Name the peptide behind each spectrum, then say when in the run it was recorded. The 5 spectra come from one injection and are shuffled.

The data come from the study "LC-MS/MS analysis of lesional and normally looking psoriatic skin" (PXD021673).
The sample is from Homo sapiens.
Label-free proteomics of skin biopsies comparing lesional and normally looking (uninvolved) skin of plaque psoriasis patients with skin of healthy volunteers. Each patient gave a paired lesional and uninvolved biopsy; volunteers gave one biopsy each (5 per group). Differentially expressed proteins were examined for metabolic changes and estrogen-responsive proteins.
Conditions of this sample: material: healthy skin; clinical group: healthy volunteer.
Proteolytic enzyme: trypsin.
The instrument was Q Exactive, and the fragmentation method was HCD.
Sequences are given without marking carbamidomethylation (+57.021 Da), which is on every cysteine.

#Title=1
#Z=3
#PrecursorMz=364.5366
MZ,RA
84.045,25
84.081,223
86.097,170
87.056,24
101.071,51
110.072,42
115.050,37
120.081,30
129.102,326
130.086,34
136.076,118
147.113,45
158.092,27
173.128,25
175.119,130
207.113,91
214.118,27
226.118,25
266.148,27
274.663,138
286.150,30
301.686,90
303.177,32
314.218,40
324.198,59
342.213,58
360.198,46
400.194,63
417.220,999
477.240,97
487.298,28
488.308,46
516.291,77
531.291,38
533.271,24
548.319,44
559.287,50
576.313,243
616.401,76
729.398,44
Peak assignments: immonium Q-NH3 84.045, immonium K-NH3 84.081, immonium N 87.056, immonium Q 101.071, internal-GG 115.050, immonium Y 136.076, y1-NH3 158.092, y1 175.119, a2 207.113, internal-NV 214.118, y2-NH3 286.150, y2 303.177, internal-KNV 342.213, y3 360.198, y4-NH3 400.194, y4 417.220, b4 477.240, y5 516.291, a5 548.319, b5-NH3 559.287, b5 576.313, y7 729.398
Ranked matches: {"AYKNVVGGQR": "firm, 99%"}
Elution time: 23.4 minutes

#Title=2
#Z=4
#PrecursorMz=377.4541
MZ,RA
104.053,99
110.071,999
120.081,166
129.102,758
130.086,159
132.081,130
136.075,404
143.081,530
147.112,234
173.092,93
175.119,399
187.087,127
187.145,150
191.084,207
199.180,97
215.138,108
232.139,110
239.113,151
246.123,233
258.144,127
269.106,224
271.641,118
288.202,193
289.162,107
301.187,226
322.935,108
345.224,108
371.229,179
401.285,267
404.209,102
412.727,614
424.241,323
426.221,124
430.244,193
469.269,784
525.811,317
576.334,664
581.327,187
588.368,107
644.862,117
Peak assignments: immonium M 104.053, immonium H 110.071, y1 175.119, internal-TL-CO 187.145, a2 191.084, internal-TL 215.138, internal-HT 239.113, internal-MH 269.106, y2 289.162, y10++++ 322.935, y6-NH3++ 404.209, y6++ 412.727, y3 426.221, y10+++ 430.244, y7++ 469.269, y8++ 525.811, y9++ 576.334, y10++ 644.862
Ranked matches: {"SMHTLLLREHNR": "firm, 99%"}
Elution time: 30.0 minutes

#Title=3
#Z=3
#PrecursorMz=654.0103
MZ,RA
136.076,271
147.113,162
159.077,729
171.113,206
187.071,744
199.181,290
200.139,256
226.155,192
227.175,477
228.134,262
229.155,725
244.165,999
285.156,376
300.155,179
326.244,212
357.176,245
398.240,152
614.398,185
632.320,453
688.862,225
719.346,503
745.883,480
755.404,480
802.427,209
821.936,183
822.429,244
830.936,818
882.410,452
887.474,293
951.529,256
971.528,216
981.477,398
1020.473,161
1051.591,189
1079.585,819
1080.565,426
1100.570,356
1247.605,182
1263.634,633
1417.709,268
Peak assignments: immonium Y 136.076, y1 147.113, a2 159.077, internal-LG 171.113, b2 187.071, internal-LN-CO 200.139, y2-H2O 226.155, internal-LN 228.134, y2 244.165, internal-GLN 285.156, b3 300.155, b4 357.176, internal-LGLN 398.240, y5 614.398, y10++ 632.320, y11++ 688.862, y12++ 745.883, y13++ 802.427, y14-H2O++ 821.936, y14-NH3++ 822.429, y14++ 830.936, y15++ 887.474, y8 971.528, y9 1100.570, y10 1263.634
Ranked matches: {"DALGLNIYEQNDRLTPK": "firm, 99%"}
Elution time: 55.2 minutes

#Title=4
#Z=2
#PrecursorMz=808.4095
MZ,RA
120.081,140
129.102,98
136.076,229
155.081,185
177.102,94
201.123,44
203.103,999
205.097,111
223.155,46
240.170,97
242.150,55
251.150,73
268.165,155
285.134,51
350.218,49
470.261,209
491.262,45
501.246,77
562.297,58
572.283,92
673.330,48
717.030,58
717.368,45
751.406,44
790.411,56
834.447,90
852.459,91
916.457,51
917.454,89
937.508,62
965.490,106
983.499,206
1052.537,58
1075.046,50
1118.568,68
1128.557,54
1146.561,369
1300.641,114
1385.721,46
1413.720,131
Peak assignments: immonium Y 136.076, internal-PG 155.081, internal-LS 201.123, y2 203.103, a2 223.155, b2 251.150, internal-PGL 268.165, b3 350.218, y5 470.261, b8 751.406, b9-H2O 834.447, b9 852.459, b10-H2O 965.490, b10 983.499, a11 1118.568, b11-H2O 1128.557, b11 1146.561, b13 1300.641, a14 1385.721, b14 1413.720
Ranked matches: {"HIVLSGGSTMYPGLPS": "firm, 99%"}
Elution time: 56.9 minutes

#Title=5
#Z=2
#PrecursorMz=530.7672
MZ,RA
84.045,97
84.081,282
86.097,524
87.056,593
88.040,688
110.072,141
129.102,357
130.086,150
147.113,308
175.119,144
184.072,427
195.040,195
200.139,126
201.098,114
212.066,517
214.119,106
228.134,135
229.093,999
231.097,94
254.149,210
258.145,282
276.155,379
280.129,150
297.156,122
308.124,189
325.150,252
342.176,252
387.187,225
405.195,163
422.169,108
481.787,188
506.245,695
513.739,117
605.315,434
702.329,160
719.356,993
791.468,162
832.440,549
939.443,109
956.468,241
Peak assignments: immonium E-H2O 84.045, immonium K-NH3 84.081, immonium L/I 86.097, a1 87.056, y1-H2O 129.102, y1-NH3 130.086, y1 147.113, internal-NL-CO 200.139, a2 201.098, b2-NH3 212.066, internal-NV 214.119, internal-NL 228.134, b2 229.093, internal-TE 231.097, y2-H2O 258.145, y2 276.155, b3-NH3 325.150, b3 342.176, y3-H2O 387.187, y3 405.195, y4 506.245, y5 605.315, y6-NH3 702.329, y6 719.356, y7 832.440
Ranked matches: {"NNLNVTEEK": "firm, 99%"}
Elution time: 27.6 minutes